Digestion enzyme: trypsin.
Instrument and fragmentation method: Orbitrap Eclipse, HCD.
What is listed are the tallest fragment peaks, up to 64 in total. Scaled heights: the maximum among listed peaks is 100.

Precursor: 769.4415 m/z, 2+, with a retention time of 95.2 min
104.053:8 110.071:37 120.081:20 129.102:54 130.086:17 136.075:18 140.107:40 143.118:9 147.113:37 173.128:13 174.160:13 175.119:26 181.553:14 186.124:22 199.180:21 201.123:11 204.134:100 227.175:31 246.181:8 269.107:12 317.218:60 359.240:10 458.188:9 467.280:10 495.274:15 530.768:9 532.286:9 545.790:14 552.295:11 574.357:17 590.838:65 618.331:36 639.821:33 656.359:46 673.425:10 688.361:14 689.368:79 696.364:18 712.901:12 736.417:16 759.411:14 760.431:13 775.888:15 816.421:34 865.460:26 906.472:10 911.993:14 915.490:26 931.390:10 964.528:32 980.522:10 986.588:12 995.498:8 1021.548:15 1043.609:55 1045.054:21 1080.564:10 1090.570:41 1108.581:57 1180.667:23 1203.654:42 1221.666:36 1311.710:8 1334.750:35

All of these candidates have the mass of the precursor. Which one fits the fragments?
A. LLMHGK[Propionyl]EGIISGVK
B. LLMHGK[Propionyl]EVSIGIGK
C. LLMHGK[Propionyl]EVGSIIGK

LLMHGK[Propionyl]EVGSIIGK, labeled C. Matched b and y fragment ions: 15 for A, 20 for B and 22 for C.

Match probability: 90%
Labelled peaks: y1 147.113, y2 204.134, y3 317.218, y6 574.357, y7 673.425, y9 986.588, y10 1043.609, y11 1180.667, y11^2 590.838, y12 1311.710, y12^2 656.359, y13^2 712.901, b2 227.175, b4 495.274, b5 552.295, b6 736.417, b7 865.460, b8 964.528, b9 1021.548, b10 1108.581, b11 1221.666, b12 1334.750, y1-H2O 129.102, y1-NH3 130.086, y2-H2O 186.124, b10-H2O 1090.570, b10-H2O^2 545.790, b11-H2O 1203.654, a2 199.180, a4 467.280, parent-H2O^2 760.431, internal-SI-CO 173.128, internal-SI 201.123, internal-MH 269.107, imm M 104.053, imm H 110.071